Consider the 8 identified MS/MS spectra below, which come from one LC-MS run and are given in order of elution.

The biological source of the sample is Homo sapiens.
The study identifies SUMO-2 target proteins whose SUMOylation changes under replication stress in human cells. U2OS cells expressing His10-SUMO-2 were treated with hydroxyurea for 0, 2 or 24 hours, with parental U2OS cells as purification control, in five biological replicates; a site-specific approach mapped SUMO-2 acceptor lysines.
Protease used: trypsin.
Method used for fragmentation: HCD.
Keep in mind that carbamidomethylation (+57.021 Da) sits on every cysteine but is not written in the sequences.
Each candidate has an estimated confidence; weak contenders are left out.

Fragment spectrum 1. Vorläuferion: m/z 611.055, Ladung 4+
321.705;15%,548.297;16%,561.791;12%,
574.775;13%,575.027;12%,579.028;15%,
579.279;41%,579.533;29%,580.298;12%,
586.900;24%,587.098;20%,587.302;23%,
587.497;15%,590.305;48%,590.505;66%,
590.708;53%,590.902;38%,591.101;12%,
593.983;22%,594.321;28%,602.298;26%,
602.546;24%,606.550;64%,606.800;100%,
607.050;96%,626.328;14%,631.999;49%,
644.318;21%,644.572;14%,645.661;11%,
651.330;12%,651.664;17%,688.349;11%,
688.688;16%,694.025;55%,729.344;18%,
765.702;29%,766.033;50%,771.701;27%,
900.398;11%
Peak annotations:
606.800	precursor-NH3^4
607.050	precursor-NH3^4 M+1
606.550	precursor-H2O^4
694.025	y(17)^3
766.033	b(19)^3 M+1
631.999	y(16)^3
765.702	b(19)^3
594.321	y(15)^3 M+1
593.983	y(15)^3
548.297	y(14)^3
321.705	y(6)^2
900.398	b(14)^2
Best candidate: (pyro)-QSYWNHRELMRGEEGRPGKK
Probability correct: 0.90
Protein match: Chromodomain-helicase-DNA-binding protein 4 (CHD4, Q14839)
Neutral mass: 2440.191 Da
Residues the ladder does not order: Q1-Y3, R7-E14, G15-K19

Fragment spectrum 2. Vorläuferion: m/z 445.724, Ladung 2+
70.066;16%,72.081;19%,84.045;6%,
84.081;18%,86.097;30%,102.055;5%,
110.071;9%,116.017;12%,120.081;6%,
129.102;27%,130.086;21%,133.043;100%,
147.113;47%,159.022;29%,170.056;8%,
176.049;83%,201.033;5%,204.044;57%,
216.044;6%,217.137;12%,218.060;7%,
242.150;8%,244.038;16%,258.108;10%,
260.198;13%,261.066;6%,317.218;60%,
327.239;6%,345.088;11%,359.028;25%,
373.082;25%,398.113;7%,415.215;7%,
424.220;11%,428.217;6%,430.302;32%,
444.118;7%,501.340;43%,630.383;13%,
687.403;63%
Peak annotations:
133.043	imm(C(cam))
176.049	a(1)
687.403	y(7)
317.218	y(3)
204.044	b(1)
147.113	y(1)
501.340	y(5)
430.302	y(4)
86.097	imm(L/I)
129.102	y(1)-H2O
130.086	y(1)-NH3
84.081	imm(K-NH3)
260.198	y(2)
630.383	y(6)
258.108	GEA internal
242.150	ALG internal
84.045	imm(E-H2O)
261.066	b(2)
102.055	imm(E)
Best candidate: (carb)-CGEALGLK
Probability correct: 0.99
Protein match: General transcription factor II-I (GTF2I, P78347)
Neutral mass: 889.433 Da
Residues the ladder does not order: none

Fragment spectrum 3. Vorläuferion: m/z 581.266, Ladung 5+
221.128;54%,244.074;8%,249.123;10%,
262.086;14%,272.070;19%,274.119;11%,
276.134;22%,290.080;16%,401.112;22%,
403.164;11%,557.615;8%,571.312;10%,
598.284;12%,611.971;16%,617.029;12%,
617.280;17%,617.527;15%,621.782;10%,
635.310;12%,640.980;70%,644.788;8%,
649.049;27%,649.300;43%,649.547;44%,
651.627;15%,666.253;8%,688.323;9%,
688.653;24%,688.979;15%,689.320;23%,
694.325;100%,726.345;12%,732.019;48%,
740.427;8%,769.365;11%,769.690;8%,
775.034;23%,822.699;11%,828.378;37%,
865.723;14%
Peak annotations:
694.325	y(16)^3
640.980	y(15)^3
732.019	y(17)^3
828.378	y(19)^3
775.034	y(18)^3
611.971	y(14)^3
274.119	b(2)-H2O
403.164	b(3)-NH3
571.312	y(4)
557.615	y(13)^3
Best candidate: (carb)-TFQCELCSYTCPRRSNLDRHMK
Probability correct: 0.90
Protein match: Transcriptional repressor CTCF (CTCF, P49711)
Neutral mass: 2901.294 Da
Residues the ladder does not order: T1-Q3, T10-D18, R19-K22

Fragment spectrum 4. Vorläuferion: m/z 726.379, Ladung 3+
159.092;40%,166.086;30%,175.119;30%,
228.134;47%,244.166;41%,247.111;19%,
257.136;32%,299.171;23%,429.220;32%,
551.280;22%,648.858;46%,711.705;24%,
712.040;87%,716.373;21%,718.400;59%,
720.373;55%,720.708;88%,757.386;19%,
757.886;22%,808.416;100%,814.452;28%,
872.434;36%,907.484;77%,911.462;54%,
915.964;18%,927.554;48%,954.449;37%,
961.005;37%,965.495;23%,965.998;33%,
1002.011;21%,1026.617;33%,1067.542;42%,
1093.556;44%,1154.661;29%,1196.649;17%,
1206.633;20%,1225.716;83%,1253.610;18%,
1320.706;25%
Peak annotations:
808.416	y(8)
720.708	precursor-NH3^3
907.484	y(9)
720.373	precursor-H2O^3
911.462	y(18)^2
228.134	NL internal
1093.556	y(10)
1067.542	b(11)-NH3
159.092	imm(W)
954.449	b(10)-NH3
961.005	y(19)^2
429.220	b(9)^2
257.136	b(2)
175.119	y(1)
1320.706	y(12)
551.280	y(5)
757.886	b(15)^2 M+1
1002.011	b(20)^2
1206.633	y(11)
757.386	b(15)^2
1253.610	b(12)-NH3
Best candidate: (carb)-GRVGSGSGRNLWVSGLSSTTR
Probability correct: 0.99
Protein match: Scaffold attachment factor B2 (SAFB2, Q14151)
Neutral mass: 2176.115 Da
Residues the ladder does not order: G1-R2, G4-R9, S14-G15, S17-T20

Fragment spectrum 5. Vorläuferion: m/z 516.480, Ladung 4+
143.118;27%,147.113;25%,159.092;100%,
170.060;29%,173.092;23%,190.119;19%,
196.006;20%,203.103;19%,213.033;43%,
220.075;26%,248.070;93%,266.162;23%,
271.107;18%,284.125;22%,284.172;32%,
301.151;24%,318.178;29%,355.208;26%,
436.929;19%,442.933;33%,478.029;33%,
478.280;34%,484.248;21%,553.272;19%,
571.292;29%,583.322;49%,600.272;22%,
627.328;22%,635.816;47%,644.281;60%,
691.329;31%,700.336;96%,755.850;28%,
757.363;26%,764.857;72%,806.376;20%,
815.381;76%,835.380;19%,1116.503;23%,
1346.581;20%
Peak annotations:
159.092	imm(W)
700.336	y(11)^2
248.070	b(2)
815.381	y(13)^2
764.857	y(12)^2
644.281	y(5)
635.816	y(10)^2
284.172	y(2)
691.329	y(11)-H2O^2
571.292	y(9)^2
755.850	y(12)-H2O^2
757.363	y(6)
220.075	a(2)
355.208	y(3)
147.113	y(1)
266.162	y(2)-H2O
484.248	y(4)
806.376	y(13)-H2O^2
Best candidate: SCWTEEEDRIICEAHK
Probability correct: 0.99
Protein match: Myb-related protein B (MYBL2, P10244)
Neutral mass: 2061.891 Da
Residues the ladder does not order: S1-C2, D8-I10

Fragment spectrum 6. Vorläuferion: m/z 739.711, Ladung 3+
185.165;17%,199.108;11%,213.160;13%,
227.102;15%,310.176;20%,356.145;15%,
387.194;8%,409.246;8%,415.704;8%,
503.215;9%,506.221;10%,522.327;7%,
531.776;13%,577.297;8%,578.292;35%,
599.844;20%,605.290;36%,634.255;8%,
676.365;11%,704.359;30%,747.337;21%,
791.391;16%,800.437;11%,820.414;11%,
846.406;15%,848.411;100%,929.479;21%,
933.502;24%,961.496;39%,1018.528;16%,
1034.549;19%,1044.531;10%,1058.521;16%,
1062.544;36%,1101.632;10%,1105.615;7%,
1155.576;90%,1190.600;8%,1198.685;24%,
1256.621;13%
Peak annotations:
848.411	b(8)
1155.576	y(9)
961.496	b(9)
1062.544	b(10)
605.290	b(5)
578.292	y(9)^2
704.359	b(6)
933.502	a(9)
747.337	PEEFML internal
929.479	y(7)
310.176	y(2)
1034.549	a(10)
185.165	LV-CO internal
791.391	b(7)
1058.521	y(8)
356.145	PEE internal
227.102	PE internal
213.160	LV internal
531.776	b(10)^2
1256.621	y(10)
199.108	TP internal
820.414	a(8)
676.365	a(6)
800.437	y(6)
506.221	b(4)
1044.531	b(10)-H2O
503.215	PEEF internal
634.255	PEEFM internal
577.297	a(5)
387.194	b(7)-H2O^2
415.704	b(8)-H2O^2
409.246	y(3)
522.327	y(4)
Best candidate: RMSMVVSGLTPEEFMLVYK
Probability correct: 0.99
Protein match: Breast cancer type 1 susceptibility protein (BRCA1, P38398)
Neutral mass: 2216.111 Da
Residues the ladder does not order: R1-M4, F14-M15, Y18-K19

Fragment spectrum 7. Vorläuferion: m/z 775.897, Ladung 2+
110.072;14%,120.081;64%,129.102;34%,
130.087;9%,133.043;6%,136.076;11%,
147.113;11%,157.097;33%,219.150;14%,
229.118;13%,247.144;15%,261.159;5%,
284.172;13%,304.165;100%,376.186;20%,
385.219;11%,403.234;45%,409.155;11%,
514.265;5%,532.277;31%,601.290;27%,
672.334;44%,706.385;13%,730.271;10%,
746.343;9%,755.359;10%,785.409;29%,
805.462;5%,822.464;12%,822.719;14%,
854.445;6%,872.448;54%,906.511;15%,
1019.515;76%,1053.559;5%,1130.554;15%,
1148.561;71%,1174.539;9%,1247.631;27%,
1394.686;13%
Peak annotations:
304.165	b(2)
1019.515	y(9)
1148.561	y(10)
120.081	imm(F)
872.448	y(8)
403.234	b(3)
672.334	y(6)
129.102	a(1)
157.097	b(1)
532.277	b(4)
785.409	y(7)
1247.631	y(11)
601.290	y(5)
376.186	FVE internal
247.144	FV internal
1130.554	y(10)-H2O
219.150	FV-CO internal
110.072	imm(H)
229.118	VE internal
284.172	y(2)
1394.686	y(12)
385.219	y(3)
147.113	y(1)
130.087	y(1)-NH3
854.445	y(8)-H2O
514.265	y(4)
Best candidate: (carb)-IFVEFSIASETHK
Probability correct: 0.99
Protein match: Poly(U)-binding-splicing factor PUF60 (PUF60, Q9UHX1)
Neutral mass: 1549.779 Da
Residues the ladder does not order: none

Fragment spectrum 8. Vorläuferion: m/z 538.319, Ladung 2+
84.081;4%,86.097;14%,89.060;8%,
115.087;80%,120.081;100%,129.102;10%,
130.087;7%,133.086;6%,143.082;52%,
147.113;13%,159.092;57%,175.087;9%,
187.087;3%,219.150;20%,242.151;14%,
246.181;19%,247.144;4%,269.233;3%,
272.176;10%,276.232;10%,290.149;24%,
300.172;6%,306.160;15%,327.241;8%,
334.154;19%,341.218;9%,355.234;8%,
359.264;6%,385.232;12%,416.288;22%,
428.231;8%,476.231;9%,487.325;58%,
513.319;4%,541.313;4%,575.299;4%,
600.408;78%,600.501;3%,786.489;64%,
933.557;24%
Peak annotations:
120.081	imm(F)
115.087	a(1)
600.408	y(6)
786.489	y(7)
487.325	y(5)
159.092	imm(W)
143.082	b(1)
290.149	b(2)
933.557	y(8)
416.288	y(4)
334.154	FW internal
246.181	y(2)
306.160	FW-CO internal
86.097	imm(L/I)
242.151	IAG internal
147.113	y(1)
385.232	y(7)-NH3^2
129.102	y(1)-H2O
272.176	WI-CO internal
341.218	AGIV internal
476.231	b(3)
428.231	WIAG internal
355.234	IAGI internal
130.087	y(1)-NH3
300.172	WI internal
359.264	y(3)
84.081	imm(K-NH3)
Best candidate: (carb)-VFWIAGIVK
Probability correct: 0.99
Protein match: MBT domain-containing protein 1 (MBTD1, Q05BQ5)
Neutral mass: 1074.623 Da
Residues the ladder does not order: none